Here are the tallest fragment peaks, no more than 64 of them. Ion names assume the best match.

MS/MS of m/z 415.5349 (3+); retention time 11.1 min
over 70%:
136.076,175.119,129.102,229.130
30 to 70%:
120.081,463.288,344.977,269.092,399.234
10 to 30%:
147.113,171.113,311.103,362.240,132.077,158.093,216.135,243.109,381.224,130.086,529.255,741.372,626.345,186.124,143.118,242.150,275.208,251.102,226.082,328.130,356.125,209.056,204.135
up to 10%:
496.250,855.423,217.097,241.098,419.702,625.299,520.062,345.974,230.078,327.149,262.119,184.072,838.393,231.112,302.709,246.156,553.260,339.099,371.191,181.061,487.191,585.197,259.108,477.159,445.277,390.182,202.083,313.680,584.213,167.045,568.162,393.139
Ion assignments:
imm(F): 120.081
y(1)-H2O: 129.102
y(1)-NH3: 130.086
imm(Y): 136.076
y(1): 147.113
b(2)-NH3: 226.082
b(2): 243.109
y(2): 275.208
y(5)++: 313.680
y(3): 362.240
y(6)++: 371.191
b(3): 390.182
int NDY: 393.139
y(7)-NH3++: 419.702
y(4)-H2O: 445.277
y(4): 463.288
b(4)-NH3: 487.191
y(5): 626.345
y(6): 741.372
y(7)-NH3: 838.393
y(7): 855.423
ID: NQFNDYTSKK [almost certain]
Modifications: none
Monoisotopic mass: 1243.5833 Da
Error: -0.4 ppm
Intensity explained: 43%
Bonds covered: 8 of 9
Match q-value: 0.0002
Source protein: Cholinesterase (BCHE, P06276)
Protein positions: 587-596
Species: Homo sapiens
Precursor neutral mass: 1243.583 Da
Order not fixed by the main ion series: N1-Q2

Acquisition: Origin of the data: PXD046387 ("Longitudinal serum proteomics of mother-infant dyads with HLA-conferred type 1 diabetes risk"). Organism: Homo sapiens. Recorded for this sample: material: serum; clinical group: HLA-conferred type 1 diabetes risk. Proteins were proteolysed with trypsin. Setup: Q Exactive HF, HCD.